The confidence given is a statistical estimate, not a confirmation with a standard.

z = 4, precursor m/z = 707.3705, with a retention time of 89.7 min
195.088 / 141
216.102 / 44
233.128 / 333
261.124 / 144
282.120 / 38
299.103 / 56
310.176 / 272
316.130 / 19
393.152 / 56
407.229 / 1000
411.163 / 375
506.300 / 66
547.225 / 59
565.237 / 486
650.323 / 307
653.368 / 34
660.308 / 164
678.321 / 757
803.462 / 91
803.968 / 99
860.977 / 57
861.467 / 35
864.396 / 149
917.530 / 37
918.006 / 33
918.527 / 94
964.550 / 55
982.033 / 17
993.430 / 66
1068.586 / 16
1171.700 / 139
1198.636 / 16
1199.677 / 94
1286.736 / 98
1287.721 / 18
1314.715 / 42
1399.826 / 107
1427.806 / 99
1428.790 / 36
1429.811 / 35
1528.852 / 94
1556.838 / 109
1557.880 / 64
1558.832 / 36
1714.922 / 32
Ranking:
1. HGSEPGLWELDLRPQFPTLFVPYK [confident, 99%]
Theoretical neutral mass: 2825.4541 Da; Explained intensity: 77%; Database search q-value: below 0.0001; Neutral mass: 2825.453 Da
Marked peaks: 195.088 [b(2)], 233.128 [internal-PY-CO], 261.124 [internal-PY], 282.120 [b(3)], 310.176 [y(2)], 316.130 [internal-WE], 393.152 [b(4)-H2O], 407.229 [y(3)], 411.163 [b(4)], 506.300 [y(4)], 547.225 [b(6)-H2O], 565.237 [b(6)], 650.323 [a(7)], 653.368 [y(5)], 660.308 [b(7)-H2O], 678.321 [b(7)], 803.462 [y(13) 2+], 803.968 [y(13) 2+ iso1], 860.977 [y(14) 2+], 864.396 [b(8)], 964.550 [y(8)], 982.033 [y(16) 2+]

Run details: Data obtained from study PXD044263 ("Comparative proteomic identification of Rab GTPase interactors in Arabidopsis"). The sample originates from Arabidopsis thaliana. Sample conditions: strain: Col-0; material: roots; treatment: naphthyl acetic acid; dose: 5 µM; time: 3 days after treatment (17 days growth); medium: 0.3x Murashige and Skoog, 1% sucrose, liquid; extract: anti-GFP co-immunoprecipitation of crosslinked microsomes. The sample was digested using trypsin. Tandem mass spectra were obtained on Q Exactive.